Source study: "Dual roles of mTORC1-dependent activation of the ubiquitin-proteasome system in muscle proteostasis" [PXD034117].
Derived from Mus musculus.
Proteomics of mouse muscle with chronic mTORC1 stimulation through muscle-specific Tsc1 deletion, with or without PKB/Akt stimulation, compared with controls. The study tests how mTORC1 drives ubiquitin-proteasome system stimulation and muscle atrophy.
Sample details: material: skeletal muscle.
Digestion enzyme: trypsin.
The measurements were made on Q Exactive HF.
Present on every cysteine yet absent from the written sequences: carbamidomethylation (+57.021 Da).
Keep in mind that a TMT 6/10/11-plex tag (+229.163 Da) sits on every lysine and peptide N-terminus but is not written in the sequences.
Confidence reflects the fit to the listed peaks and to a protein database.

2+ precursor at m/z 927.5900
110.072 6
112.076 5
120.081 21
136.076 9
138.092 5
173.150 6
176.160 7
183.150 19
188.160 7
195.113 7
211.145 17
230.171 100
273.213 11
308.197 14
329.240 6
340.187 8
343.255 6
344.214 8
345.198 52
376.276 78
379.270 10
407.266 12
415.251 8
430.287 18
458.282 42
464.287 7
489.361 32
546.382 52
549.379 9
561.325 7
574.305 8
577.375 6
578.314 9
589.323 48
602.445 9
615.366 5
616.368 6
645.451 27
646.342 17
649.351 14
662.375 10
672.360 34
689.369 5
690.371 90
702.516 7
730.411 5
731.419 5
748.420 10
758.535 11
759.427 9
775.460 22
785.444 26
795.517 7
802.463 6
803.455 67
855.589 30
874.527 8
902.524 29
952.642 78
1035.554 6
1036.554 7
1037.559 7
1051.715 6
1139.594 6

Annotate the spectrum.
  183.150 internal-PL-CO
  195.113 internal-PP
  211.145 internal-PL
  230.171 intact tag
  308.197 internal-PPL
  345.198 b1
  376.276 y1
  407.266 internal-LVPP
  430.287 a2
  458.282 b2
  464.287 internal-PPLVG
  489.361 y2
  546.382 y3
  561.325 a3
  577.375 internal-PPLVGL
  589.323 b3
  645.451 y4
  662.375 a4
  672.360 b4-H2O
  690.371 b4
  758.535 y5
  775.460 a5
  785.444 b5-H2O
  803.455 b5
  855.589 y6
  874.527 a6
  902.524 b6
  952.642 y7
  1051.715 y8

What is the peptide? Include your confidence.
{"DLMTLVPPLVGLK": "strong, 90%"}